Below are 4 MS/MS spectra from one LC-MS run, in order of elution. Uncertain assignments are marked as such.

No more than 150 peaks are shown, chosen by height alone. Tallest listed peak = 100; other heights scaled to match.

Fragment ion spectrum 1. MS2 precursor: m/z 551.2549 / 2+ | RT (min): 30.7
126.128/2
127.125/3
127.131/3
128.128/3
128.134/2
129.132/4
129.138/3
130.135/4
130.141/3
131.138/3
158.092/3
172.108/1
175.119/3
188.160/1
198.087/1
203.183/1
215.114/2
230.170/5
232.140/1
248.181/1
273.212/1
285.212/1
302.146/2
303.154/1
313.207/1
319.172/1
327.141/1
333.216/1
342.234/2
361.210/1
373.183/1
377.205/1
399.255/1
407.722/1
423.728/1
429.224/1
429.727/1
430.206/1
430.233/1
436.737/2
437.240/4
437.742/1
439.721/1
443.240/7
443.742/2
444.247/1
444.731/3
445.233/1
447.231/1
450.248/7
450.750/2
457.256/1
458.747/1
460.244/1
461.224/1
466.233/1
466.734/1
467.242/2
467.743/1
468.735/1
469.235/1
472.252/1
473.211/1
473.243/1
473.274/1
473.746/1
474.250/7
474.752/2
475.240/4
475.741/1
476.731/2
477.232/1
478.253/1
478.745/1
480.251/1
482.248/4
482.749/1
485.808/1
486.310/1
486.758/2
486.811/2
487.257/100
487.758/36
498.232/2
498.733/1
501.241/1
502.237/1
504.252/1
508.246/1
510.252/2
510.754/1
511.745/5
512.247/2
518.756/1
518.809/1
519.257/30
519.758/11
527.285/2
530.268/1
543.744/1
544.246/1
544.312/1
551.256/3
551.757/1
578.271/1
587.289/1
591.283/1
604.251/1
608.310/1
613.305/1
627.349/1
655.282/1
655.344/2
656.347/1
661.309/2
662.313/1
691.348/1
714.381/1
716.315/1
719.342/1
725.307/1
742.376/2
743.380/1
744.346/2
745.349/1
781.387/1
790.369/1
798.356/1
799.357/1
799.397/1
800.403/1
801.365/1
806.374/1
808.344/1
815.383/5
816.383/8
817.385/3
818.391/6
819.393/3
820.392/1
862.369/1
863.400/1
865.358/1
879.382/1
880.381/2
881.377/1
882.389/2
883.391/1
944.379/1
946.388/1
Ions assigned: 126.128 [tag reporter]; 127.125 [tag reporter]; 127.131 [tag reporter]; 128.128 [tag reporter]; 128.134 [tag reporter]; 129.132 [tag reporter]; 129.138 [tag reporter]; 130.135 [tag reporter]; 130.141 [tag reporter]; 131.138 [tag reporter]; 158.092 [y1-NH3]; 175.119 [y1]; 215.114 [y2-NH3]; 230.170 [cleaved tag]; 232.140 [y2]; 302.146 [y3-NH3]; 319.172 [y3]; 333.216 [a1]; 361.210 [b1]; 429.224 [y4-H2O]; 430.206 [y4-NH3]; 444.247 [b2-CH4SO]; 447.231 [y4]; 480.251 [a2]; 508.246 [b2]; 519.257 [precursor-CH4SO^2]; 519.758 [precursor-CH4SO^2 isotope]; 530.268 [y5-CH4SO]; 551.256 [precursor^2]; 551.757 [precursor^2 isotope]; 591.283 [b3-CH4SO]; 655.282 [b3]; 719.342 [b4-CH4SO]; 806.374 [b5-CH4SO]; 863.400 [b6-CH4SO]
Plausible peptides:
  [TMT6plex]-MM[Oxidation]M[Oxidation]QSGR - 80%
  [TMT6plex]-M[Oxidation]M[Oxidation]MQSGR - 5%
  [TMT6plex]-M[Oxidation]MM[Oxidation]QSGR - 5%

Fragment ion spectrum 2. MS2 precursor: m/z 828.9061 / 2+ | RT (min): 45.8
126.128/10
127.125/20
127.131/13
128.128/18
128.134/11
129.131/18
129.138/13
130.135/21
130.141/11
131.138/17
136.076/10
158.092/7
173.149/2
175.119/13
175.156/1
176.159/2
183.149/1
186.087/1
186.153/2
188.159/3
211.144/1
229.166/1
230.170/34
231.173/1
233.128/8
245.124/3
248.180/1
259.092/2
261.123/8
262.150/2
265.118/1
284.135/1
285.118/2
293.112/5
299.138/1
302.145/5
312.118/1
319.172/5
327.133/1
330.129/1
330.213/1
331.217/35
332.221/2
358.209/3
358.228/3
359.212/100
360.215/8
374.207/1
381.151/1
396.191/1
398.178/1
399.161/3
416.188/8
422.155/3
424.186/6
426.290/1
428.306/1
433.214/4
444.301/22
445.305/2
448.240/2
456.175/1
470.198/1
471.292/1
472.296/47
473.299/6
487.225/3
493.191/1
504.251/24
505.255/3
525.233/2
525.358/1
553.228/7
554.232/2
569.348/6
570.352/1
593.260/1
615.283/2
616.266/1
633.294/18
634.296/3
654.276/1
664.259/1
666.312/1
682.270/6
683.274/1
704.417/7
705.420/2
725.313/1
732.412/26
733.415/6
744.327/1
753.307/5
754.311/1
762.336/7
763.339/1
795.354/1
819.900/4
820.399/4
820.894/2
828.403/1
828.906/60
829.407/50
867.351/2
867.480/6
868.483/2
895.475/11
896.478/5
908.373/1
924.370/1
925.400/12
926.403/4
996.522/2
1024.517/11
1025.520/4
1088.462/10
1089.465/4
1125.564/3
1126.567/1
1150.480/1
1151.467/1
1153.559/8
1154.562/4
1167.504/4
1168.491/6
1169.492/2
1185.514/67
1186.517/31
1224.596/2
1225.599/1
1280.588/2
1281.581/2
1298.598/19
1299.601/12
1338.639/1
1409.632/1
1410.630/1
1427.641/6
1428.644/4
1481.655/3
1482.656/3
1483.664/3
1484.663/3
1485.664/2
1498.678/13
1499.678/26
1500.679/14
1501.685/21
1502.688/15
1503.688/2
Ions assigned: 126.128 [tag reporter]; 127.125 [tag reporter]; 127.131 [tag reporter]; 128.128 [tag reporter]; 128.134 [tag reporter]; 129.131 [tag reporter]; 129.138 [tag reporter]; 130.135 [tag reporter]; 130.141 [tag reporter]; 131.138 [tag reporter]; 136.076 [imm. Y]; 158.092 [y1-NH3]; 175.119 [y1]; 183.149 [int(LP-CO)]; 186.087 [int(AN)]; 211.144 [int(LP)]; 230.170 [cleaved tag]; 231.173 [cleaved tag isotope]; 233.128 [int(PY-CO)]; 245.124 [y2-NH3]; 259.092 [int(EE)]; 261.123 [int(PY)]; 262.150 [y2]; 265.118 [int(YE-CO)]; 293.112 [int(YE)]; 299.138 [int(YY-CO)]; 302.145 [y3-NH3]; 312.118 [int(EEA-H2O)]; 319.172 [y3]; 327.133 [int(YY)]; 330.129 [int(EEA)]; 331.217 [a1]; 332.221 [a1 isotope]; 359.212 [b1]; 360.215 [b1 isotope]; 374.207 [int(LPY)]; 416.188 [y4-NH3]; 422.155 [int(YEE)]; 424.186 [int(PYY)]; 433.214 [y4]; 444.301 [a2]; 445.305 [a2 isotope]; 456.175 [int(YYE)]; 472.296 [b2]; 473.299 [b2 isotope]; 487.225 [y5-NH3]; 493.191 [int(YEEA)]; 504.251 [y5]; 505.255 [y5 isotope]; 553.228 [int(PYYE)]; 554.232 [int(PYYE) isotope]; 569.348 [b3]; 570.352 [b3 isotope]; 593.260 [y10^2]; 615.283 [y6-H2O]; 616.266 [y6-NH3]; 633.294 [y6]; 634.296 [y6 isotope]; 682.270 [int(PYYEE)]; 683.274 [int(PYYEE) isotope]; 704.417 [a4]; 705.420 [a4 isotope]; 732.412 [b4]; 733.415 [b4 isotope]; 744.327 [y7-H2O]; 753.307 [int(PYYEEA)]; 754.311 [int(PYYEEA) isotope]; 762.336 [y7]; 763.339 [y7 isotope]; 819.900 [precursor-H2O^2]; 820.399 [precursor-H2O^2 isotope]; 820.894 [precursor-H2O^2 2nd isotope]; 828.906 [precursor^2]; 829.407 [precursor^2 isotope]; 867.480 [a5]; 868.483 [a5 isotope]; 895.475 [b5]; 896.478 [b5 isotope]; 908.373 [y8-NH3]; 925.400 [y8]; 926.403 [y8 isotope]; 996.522 [a6]; 1024.517 [b6]; 1025.520 [b6 isotope]; 1088.462 [y9]; 1089.465 [y9 isotope]; 1125.564 [a7]; 1126.567 [a7 isotope]; 1153.559 [b7]; 1154.562 [b7 isotope]; 1167.504 [y10-H2O]; 1168.491 [y10-NH3]; 1169.492 [y10-NH3 isotope]; 1185.514 [y10]; 1186.517 [y10 isotope]; 1224.596 [b8]; 1225.599 [b8 isotope]; 1280.588 [y11-H2O]; 1281.581 [y11-NH3]; 1298.598 [y11]; 1299.601 [y11 isotope]; 1338.639 [b9]
Plausible peptides:
  [TMT6plex]-ELPYYEEANGSR - 99%

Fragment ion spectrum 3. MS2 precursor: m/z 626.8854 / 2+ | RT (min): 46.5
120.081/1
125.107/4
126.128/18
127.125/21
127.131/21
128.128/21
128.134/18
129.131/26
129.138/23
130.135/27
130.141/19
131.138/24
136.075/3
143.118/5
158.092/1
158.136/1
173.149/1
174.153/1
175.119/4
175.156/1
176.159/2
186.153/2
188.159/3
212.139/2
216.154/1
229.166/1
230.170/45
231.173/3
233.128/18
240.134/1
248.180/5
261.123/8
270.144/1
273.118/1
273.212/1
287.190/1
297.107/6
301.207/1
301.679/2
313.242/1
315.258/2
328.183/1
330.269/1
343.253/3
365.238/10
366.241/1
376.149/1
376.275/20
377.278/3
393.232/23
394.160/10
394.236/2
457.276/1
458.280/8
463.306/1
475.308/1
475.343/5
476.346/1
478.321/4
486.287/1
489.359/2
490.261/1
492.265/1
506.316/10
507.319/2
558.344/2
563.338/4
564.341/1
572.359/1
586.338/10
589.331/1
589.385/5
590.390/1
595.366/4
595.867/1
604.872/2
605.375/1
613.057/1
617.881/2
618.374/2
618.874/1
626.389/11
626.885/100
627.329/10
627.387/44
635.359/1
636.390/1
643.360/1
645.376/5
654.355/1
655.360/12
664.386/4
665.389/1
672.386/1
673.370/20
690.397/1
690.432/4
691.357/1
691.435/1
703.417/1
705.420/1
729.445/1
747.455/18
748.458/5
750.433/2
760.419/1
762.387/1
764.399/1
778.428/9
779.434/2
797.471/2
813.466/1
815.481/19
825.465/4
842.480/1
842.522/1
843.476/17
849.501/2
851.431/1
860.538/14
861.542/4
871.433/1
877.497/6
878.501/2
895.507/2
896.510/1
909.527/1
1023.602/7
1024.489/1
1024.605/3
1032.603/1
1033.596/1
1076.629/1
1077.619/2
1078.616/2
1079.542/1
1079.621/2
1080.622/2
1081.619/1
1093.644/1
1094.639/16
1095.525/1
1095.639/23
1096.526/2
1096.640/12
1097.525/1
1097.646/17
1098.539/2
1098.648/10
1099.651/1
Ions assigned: 126.128 [tag reporter]; 127.125 [tag reporter]; 127.131 [tag reporter]; 128.128 [tag reporter]; 128.134 [tag reporter]; 129.131 [tag reporter]; 129.138 [tag reporter]; 130.135 [tag reporter]; 130.141 [tag reporter]; 131.138 [tag reporter]; 136.075 [imm. Y]; 230.170 [cleaved tag]; 231.173 [cleaved tag isotope]; 273.118 [int(GTN)]; 365.238 [a1]; 366.241 [a1 isotope]; 376.275 [y1]; 377.278 [y1 isotope]; 393.232 [b1]; 394.236 [b1 isotope]; 475.343 [y2]; 476.346 [y2 isotope]; 478.321 [a2]; 506.316 [b2]; 507.319 [b2 isotope]; 563.338 [b3]; 564.341 [b3 isotope]; 572.359 [y3-NH3]; 589.385 [y3]; 590.390 [y3 isotope]; 617.881 [precursor-H2O^2]; 618.374 [precursor-NH3^2]; 618.874 [precursor-NH3^2 isotope]; 626.885 [precursor^2]; 627.387 [precursor^2 isotope]; 636.390 [a4]; 664.386 [b4]; 665.389 [b4 isotope]; 690.432 [y4]; 691.435 [y4 isotope]; 729.445 [y5-H2O]; 747.455 [y5]; 748.458 [y5 isotope]; 750.433 [a5]; 760.419 [b5-H2O]; 778.428 [b5]; 779.434 [b5 isotope]; 842.522 [y6-H2O]; 849.501 [a6]; 860.538 [y6]; 861.542 [y6 isotope]; 877.497 [b6]; 878.501 [b6 isotope]
Plausible peptides:
  [TMT6plex]-YIGTNVK[TMT6plex] - 99%

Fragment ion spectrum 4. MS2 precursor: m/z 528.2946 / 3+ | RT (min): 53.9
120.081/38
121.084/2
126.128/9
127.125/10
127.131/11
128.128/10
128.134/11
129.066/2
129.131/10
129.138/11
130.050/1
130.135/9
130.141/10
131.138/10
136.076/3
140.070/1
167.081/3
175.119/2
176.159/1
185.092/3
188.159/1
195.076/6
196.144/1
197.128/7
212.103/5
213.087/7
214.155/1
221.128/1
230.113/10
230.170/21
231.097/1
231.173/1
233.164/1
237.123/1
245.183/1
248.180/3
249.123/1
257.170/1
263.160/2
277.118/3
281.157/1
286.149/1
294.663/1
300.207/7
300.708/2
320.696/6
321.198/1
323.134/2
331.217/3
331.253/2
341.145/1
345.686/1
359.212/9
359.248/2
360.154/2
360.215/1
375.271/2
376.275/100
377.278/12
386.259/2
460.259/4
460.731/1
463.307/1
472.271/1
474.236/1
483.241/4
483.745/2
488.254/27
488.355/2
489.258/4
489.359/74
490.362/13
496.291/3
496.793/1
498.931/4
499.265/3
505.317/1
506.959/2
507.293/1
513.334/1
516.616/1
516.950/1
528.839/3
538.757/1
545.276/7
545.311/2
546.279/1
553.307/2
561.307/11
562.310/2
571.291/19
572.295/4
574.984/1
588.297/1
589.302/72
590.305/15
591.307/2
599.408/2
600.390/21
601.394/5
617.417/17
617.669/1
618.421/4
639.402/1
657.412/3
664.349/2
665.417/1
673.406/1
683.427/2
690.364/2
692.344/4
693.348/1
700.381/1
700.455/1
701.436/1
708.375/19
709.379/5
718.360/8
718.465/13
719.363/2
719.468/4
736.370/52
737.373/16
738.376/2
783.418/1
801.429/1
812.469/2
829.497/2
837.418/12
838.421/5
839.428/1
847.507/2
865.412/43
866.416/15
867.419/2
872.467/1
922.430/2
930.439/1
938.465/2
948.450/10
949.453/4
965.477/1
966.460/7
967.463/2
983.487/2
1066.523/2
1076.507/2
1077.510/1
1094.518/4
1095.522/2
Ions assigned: 120.081 [imm. F]; 121.084 [imm. F isotope]; 126.128 [tag reporter]; 127.125 [tag reporter]; 127.131 [tag reporter]; 128.128 [tag reporter]; 128.134 [tag reporter]; 129.131 [tag reporter]; 129.138 [tag reporter]; 130.135 [tag reporter]; 130.141 [tag reporter]; 131.138 [tag reporter]; 212.103 [int(TQ-H2O)]; 213.087 [int(ET-H2O)]; 221.128 [int(TF-CO)]; 230.113 [int(TQ)]; 230.170 [cleaved tag]; 231.097 [int(ET)]; 231.173 [cleaved tag isotope]; 245.183 [y2^2]; 249.123 [int(TF)]; 277.118 [int(FE)]; 331.217 [a1]; 359.212 [b1]; 359.248 [y1-NH3]; 360.215 [b1 isotope]; 376.275 [y1]; 377.278 [y1 isotope]; 460.259 [a2]; 488.254 [b2]; 489.258 [b2 isotope]; 489.359 [y2]; 490.362 [y2 isotope]; 561.307 [a3]; 562.310 [a3 isotope]; 571.291 [b3-H2O]; 572.295 [b3-H2O isotope]; 589.302 [b3]; 590.305 [b3 isotope]; 591.307 [b3 2nd isotope]; 599.408 [y3-H2O]; 600.390 [y3-NH3]; 601.394 [y3-NH3 isotope]; 617.417 [y3]; 618.421 [y3 isotope]; 700.455 [y4-H2O]; 701.436 [y4-NH3]; 708.375 [a4]; 709.379 [a4 isotope]; 718.360 [b4-H2O]; 718.465 [y4]; 719.363 [b4-H2O isotope]; 719.468 [y4 isotope]; 736.370 [b4]; 737.373 [b4 isotope]; 738.376 [b4 2nd isotope]; 829.497 [y5-H2O]; 837.418 [a5]; 838.421 [a5 isotope]; 839.428 [a5 2nd isotope]; 847.507 [y5]; 865.412 [b5]; 866.416 [b5 isotope]; 867.419 [b5 2nd isotope]; 938.465 [a6]; 948.450 [b6-H2O]; 949.453 [b6-H2O isotope]; 966.460 [b6]; 967.463 [b6 isotope]; 1066.523 [a7]; 1076.507 [b7-H2O]; 1077.510 [b7-H2O isotope]; 1094.518 [b7]; 1095.522 [b7 isotope]
Plausible peptides:
  [TMT6plex]-EETFETQIK[TMT6plex] - 99%

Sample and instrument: The analysed material came from Drosophila melanogaster. Conditions of this sample: run type: fraction series; strain: w1118; material: thorax (skeletal muscle), male; mixed conditions: age 1 week and 8 weeks; fraction: 3. Proteolysis was carried out with trypsin. The fragmentation method was HCD, and the measurements were made on Orbitrap Fusion.